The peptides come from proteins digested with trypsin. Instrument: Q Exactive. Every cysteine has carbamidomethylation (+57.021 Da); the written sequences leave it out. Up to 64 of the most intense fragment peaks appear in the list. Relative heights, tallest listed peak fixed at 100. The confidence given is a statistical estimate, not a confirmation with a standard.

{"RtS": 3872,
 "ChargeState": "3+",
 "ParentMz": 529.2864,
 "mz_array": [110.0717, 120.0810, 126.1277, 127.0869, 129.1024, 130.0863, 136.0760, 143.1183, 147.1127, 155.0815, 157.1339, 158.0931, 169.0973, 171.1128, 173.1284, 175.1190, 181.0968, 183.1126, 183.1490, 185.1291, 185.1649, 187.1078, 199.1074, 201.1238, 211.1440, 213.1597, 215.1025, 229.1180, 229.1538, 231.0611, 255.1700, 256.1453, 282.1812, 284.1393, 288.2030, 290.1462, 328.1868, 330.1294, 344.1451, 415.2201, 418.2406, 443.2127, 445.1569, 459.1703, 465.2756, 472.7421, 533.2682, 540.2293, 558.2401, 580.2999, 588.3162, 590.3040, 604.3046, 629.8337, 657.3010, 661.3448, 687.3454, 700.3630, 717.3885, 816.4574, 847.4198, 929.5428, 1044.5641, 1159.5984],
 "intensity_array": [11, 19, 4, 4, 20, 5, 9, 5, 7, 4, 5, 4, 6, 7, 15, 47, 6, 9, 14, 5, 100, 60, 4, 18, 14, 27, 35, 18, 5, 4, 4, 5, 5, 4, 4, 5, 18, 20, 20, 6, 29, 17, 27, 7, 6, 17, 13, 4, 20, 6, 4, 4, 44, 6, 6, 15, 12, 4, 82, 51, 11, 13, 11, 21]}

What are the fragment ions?
185.1649 [a2], 717.3885 [y6], 187.1078 [DV-CO internal], 816.4574 [y7], 175.1190 [y1], 604.3046 [y5], 215.1025 [DV internal], 418.2406 [y3], 213.1597 [b2], 445.1569 [DVDD internal], 1159.5984 [y10], 330.1294 [DVD internal], 344.1451 [DDL internal], 328.1868 [b3], 229.1180 [LD internal], 201.1238 [LD-CO internal], 443.2127 [LDVD internal], 533.2682 [y4], 929.5428 [y8], 687.3454 [y12++], 1044.5641 [y9], 629.8337 [y11++], 580.2999 [y10++], 465.2756 [y8++], 657.3010 [b6], 290.1462 [y2], 185.1291 [IA internal], 157.1339 [IA-CO internal], 231.0611 [DD internal], 700.3630 [y6-NH3], 158.0931 [y1-NH3]

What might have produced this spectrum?
VLDVDDLVIADKDR
Match confidence: 0.99
Next best: none close

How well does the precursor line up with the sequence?
Using the theoretical m/z of 529.2859, one obtains an error of +0.9 ppm.

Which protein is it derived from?
Phenylalanine--tRNA ligase beta subunit (pheT, Q1D6D9), residues 309 to 322.

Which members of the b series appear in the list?
b2, b3 and b6.